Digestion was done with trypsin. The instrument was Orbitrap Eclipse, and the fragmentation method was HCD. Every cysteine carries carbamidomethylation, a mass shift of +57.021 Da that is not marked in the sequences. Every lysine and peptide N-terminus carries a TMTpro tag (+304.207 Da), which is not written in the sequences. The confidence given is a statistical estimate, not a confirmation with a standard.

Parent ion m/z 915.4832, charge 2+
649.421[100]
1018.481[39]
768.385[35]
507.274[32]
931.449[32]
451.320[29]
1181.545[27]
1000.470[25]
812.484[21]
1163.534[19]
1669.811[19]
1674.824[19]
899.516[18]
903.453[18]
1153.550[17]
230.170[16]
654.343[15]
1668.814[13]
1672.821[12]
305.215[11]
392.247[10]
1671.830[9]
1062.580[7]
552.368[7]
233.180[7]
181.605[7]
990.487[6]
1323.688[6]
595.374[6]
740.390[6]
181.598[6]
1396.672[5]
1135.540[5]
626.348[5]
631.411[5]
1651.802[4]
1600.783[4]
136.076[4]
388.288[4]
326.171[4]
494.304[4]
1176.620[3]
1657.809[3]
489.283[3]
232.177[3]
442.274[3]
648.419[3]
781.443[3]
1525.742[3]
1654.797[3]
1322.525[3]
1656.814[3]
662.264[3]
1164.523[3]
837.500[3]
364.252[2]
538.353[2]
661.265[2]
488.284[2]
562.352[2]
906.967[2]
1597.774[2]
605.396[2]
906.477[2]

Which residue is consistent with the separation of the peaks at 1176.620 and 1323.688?
Difference 147.068, in line with phenylalanine (F) (residue mass 147.068).

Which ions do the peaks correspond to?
[(451.320, "y1 +K"), (552.368, "y2 +T"), (649.421, "y3 +P"), (812.484, "y4 +Y"), (899.516, "y5 +S"), (1062.580, "y6 +Y"), (1176.620, "y7 +N"), (1323.688, "y8 +F"), (392.247, "b1 +S"), (507.274, "b2 +D"), (654.343, "b3 +F"), (768.385, "b4 +N"), (931.449, "b5 +Y"), (1018.481, "b6 +S"), (1181.545, "b7 +Y"), (631.411, "y3-H2O"), (1000.470, "b6-H2O"), (1163.534, "b7-H2O"), (1164.523, "b7-NH3"), (364.252, "a1"), (626.348, "a3"), (740.390, "a4"), (903.453, "a5"), (990.487, "a6"), (1153.550, "a7"), (906.477, "precursor-H2O++"), (906.967, "precursor-NH3++"), (136.076, "Imm-Y"), (305.215, "cleaved tag")]

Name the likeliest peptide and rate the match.
SDFNYSYPTK
ID confidence: very strong